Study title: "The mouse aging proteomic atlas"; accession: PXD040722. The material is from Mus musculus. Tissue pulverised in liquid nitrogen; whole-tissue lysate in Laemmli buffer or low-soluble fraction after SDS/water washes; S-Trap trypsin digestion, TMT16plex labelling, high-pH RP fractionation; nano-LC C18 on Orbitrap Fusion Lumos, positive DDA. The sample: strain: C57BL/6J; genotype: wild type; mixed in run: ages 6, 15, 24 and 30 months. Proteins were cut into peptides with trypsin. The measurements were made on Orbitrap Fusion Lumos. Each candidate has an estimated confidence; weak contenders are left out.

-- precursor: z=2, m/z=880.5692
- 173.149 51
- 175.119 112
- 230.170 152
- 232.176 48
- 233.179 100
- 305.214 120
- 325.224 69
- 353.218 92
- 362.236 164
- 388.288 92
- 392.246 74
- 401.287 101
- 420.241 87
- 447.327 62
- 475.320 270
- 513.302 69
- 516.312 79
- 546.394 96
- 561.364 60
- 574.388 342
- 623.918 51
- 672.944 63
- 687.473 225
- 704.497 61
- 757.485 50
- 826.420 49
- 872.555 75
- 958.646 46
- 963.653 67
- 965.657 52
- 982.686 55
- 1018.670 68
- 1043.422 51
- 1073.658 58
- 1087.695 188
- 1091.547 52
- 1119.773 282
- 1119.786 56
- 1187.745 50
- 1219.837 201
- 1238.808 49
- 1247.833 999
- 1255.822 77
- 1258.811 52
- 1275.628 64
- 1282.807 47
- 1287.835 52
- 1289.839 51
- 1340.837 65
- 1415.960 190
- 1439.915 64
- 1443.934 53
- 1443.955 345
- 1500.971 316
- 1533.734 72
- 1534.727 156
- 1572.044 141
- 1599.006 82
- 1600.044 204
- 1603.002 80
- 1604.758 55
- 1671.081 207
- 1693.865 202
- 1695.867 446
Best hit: [+304.2071]-GLVLK[+304.2071]QPVGVAA
Confidence: 0.99
Modifications: a TMTpro tag on the N-terminus and a TMTpro tag on K5 | Chemical formula: C69[13C]14H144N16[15N]4O20 | Share of listed intensity explained: 56% | Cleavages seen: 11 of 11 | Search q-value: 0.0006 | Source protein: Succinate-semialdehyde dehydrogenase, mitochondrial (Aldh5a1, Q8BWF0) | Species: Mus musculus | Precursor neutral mass: 1759.124 Da
Ions assigned: 305.214: intact tag; 353.218: int. PVGV; 362.236: b1; 447.327: a2; 475.320: b2; 513.302: y6; 546.394: a3; 561.364: int. K[+304.2071]Q; 574.388: b3; 672.944: b7^2; 687.473: b4; 757.485: int. K[+304.2071]QPV; 1073.658: y8; 1119.773: b5; 1219.837: a6; 1247.833: b6; 1415.960: a8; 1443.955: b8; 1500.971: b9; 1572.044: a10; 1600.044: b10; 1671.081: b11